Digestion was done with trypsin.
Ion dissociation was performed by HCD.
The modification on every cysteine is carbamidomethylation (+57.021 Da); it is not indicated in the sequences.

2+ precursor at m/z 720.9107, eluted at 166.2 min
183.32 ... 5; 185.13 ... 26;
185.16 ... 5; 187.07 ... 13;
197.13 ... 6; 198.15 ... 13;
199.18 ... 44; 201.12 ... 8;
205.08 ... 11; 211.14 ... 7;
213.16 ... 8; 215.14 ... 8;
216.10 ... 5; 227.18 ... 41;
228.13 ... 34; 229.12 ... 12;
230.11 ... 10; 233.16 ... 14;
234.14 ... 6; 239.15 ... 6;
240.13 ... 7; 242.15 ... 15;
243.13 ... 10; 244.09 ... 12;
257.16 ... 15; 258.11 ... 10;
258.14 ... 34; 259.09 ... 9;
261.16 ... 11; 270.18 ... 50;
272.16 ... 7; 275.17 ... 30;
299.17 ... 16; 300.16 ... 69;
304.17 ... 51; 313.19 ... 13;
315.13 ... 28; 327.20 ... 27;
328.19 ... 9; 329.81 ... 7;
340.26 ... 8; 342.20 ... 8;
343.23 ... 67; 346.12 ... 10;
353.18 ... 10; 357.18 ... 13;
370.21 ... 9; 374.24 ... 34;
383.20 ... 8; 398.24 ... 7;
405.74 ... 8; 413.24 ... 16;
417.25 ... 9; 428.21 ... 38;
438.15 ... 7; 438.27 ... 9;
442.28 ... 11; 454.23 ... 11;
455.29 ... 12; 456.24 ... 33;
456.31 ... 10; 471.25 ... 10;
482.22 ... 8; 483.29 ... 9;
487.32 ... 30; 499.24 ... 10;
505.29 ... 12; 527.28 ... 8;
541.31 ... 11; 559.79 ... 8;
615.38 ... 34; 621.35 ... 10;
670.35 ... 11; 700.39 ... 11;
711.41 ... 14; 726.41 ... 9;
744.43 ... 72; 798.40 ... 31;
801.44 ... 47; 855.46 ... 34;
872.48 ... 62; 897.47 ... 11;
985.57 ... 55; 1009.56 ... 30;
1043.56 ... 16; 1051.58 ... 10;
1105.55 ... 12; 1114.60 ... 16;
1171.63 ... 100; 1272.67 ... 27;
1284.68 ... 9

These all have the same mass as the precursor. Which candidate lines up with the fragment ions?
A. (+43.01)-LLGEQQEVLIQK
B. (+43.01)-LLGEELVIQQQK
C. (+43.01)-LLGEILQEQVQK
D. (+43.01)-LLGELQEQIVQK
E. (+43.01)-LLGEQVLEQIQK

D, (+43.01)-LLGELQEQIVQK. Ion types: b and y; matched: 7 for A, 7 for B, 9 for C, 12 for D and 7 for E.

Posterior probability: 99%
Peak labels: 1171.63 [y10]; 744.43 [y6]; 300.16 [int. LGE]; 872.48 [y7]; 985.57 [y8]; 270.18 [b2]; 428.21 [int. GELQ]; 615.38 [y5]; 258.14 [y2-17]; 855.46 [y7-17]; 374.24 [y3]; 456.24 [b4]; 487.32 [y4]; 275.17 [y2]; 327.20 [b3]; 1114.60 [y9]; 413.24 [int. LGEL]; 257.16 [y2-18]; 726.41 [y6-18]